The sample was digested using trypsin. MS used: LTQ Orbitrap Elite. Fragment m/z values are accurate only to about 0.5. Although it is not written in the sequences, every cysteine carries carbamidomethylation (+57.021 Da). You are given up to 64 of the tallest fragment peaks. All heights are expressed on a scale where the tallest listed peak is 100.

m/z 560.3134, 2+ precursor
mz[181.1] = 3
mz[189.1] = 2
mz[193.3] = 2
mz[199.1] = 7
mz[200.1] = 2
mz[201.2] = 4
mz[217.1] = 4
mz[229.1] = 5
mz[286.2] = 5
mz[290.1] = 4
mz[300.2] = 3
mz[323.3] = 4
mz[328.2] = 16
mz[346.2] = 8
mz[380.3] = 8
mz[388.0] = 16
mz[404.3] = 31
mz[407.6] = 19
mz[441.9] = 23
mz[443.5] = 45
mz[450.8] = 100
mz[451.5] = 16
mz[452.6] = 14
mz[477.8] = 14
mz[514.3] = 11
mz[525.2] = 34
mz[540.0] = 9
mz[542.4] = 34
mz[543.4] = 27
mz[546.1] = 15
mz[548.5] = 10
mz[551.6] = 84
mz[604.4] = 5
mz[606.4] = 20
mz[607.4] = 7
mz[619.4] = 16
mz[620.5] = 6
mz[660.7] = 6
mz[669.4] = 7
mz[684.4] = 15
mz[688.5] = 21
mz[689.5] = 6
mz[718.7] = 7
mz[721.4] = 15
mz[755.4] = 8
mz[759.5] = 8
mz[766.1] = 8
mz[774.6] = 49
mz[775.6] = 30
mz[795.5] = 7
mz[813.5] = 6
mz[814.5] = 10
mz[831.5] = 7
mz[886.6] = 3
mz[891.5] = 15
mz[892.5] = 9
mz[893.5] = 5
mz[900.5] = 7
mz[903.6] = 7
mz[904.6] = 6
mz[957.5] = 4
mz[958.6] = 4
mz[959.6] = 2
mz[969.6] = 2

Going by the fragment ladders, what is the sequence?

The precursor at m/z 560.3134, charge 2+, has a neutral mass of 1118.612 Da.

y series, C-terminal end first, starting from the mass of water plus a proton (19.018):
y ion 323.3: +304.3 = unidentified residues
y ion 451.5: +128.2 = K/Q
y ion 774.6: +323.1 = a gap that may be C(+57.02) + Y, or H + W (this step gives no order)
y ion 903.6: +129.0 = E
Spacing between the final y ion and MH+: 216.0 = a gap that may be D + T, or E + S (this step gives no order)

With a proton (1.007) as the starting point, the b ladder from the N-terminus reads:
b2 217.1: +216.1 = a gap that may be D + T, or E + S (this step gives no order)
b3 346.2: +129.1 = E
b4 443.5: +97.3 = P
b6 669.4: +225.9 = a gap that may be E + P, or L/I + L/I (this step gives no order)
b ion 969.6: +300.2 = a gap that may be H + Y, or N + W (this step gives no order)
Subtracting water and the last b ion from MH+: 132.0 = unidentified residues

The complement of y 323.3 lies 172.3 from b 969.6: a gap that may be A + T, or D + G (this step gives no order)

Partial sequence: <216.1>EP<225.9>(K/Q)<172.3><132.0>.

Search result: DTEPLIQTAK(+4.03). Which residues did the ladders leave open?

DT weighs 216.075, for the gap of 216.1.
LI weighs 226.168, for the gap of 225.9.
TA weighs 172.085, for the gap of 172.3.
K(+4.03) weighs 132.120, for the gap of 132.0.
Its calculated mass is 1118.612 Da, and the precursor gives 1118.612.

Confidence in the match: firm, 98%
Peak annotations: 189.1: a2 | 199.1: b2-H2O | 217.1: b2 | 323.3: y3 | 328.2: b3-H2O | 346.2: b3 | 388.0: y7++ | 443.5: b4 | 451.5: y4 | 551.6: precursor-H2O++ | 669.4: b6 | 774.6: y7 | 775.6: y7 isotope | 886.6: y8-NH3 | 903.6: y8 | 969.6: b9